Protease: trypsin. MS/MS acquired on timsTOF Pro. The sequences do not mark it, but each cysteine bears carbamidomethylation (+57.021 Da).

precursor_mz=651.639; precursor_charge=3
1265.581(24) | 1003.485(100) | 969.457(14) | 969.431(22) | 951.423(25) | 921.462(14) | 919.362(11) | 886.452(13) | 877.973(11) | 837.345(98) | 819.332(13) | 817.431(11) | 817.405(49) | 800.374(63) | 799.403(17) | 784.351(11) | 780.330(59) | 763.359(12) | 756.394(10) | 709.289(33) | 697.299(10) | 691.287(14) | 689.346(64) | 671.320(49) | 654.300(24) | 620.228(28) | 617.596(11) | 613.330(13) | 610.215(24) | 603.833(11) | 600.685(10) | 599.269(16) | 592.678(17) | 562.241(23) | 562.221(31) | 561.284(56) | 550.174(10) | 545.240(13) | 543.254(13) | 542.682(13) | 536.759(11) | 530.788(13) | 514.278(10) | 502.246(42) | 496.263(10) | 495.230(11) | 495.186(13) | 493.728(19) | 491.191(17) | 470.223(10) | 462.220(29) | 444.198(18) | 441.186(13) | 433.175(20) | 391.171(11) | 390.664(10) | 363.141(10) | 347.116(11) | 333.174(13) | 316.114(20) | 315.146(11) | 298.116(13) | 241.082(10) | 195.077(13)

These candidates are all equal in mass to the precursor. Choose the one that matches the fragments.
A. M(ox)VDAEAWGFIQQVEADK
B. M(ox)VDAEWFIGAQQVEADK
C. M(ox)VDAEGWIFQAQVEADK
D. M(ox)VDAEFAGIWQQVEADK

D, that is, M(ox)VDAEFAGIWQQVEADK. Match counts for b and y ions: 8 for A, 7 for B, 6 for C and 12 for D.

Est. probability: 99%
Labelled peaks: [(315.146, "internal WQ"), (316.114, "internal DAE"), (333.174, "y3"), (433.175, "b4"), (462.220, "y4"), (493.728, "y8-NH3²⁺"), (502.246, "y8²⁺"), (561.284, "y5"), (562.221, "b5"), (689.346, "y6"), (709.289, "b6"), (780.330, "b7"), (800.374, "y7-NH3"), (817.405, "y7"), (819.332, "b8-H2O"), (837.345, "b8"), (1003.485, "y8")]